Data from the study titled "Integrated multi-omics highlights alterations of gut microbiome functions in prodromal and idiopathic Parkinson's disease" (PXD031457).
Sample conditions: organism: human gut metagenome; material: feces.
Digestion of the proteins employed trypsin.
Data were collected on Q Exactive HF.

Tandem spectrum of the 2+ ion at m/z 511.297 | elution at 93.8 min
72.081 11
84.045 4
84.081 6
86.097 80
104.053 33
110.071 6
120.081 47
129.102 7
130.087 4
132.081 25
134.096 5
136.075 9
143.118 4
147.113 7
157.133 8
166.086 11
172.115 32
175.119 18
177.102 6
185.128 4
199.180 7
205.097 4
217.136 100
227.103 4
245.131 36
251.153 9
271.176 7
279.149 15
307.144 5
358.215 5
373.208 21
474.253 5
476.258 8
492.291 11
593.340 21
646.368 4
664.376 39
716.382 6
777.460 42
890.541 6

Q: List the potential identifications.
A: MLLATGFLR, confident

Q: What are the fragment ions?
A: Imm-L/I 86.097; Imm-M 104.053; Imm-F 120.081; internal LA-28 157.133; y_1 175.119; internal GF-28 177.102; internal LA 185.128; internal GF 205.097; a_2 217.136; b_2 245.131; y_2-17 271.176; b_3 358.215; y_4 492.291; y_5 593.340; y_6-18 646.368; y_6 664.376; b_7-18 716.382; y_7 777.460; y_8 890.541

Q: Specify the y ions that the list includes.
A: y1, y4, y5, y6, y7 and y8.

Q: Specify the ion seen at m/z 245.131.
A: The peak at m/z 245.131 comes from b_2, that is, the first 2 residues (ML), charge 1+.

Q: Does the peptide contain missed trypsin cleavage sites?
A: Missed sites: 0.

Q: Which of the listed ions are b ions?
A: b2 and b3.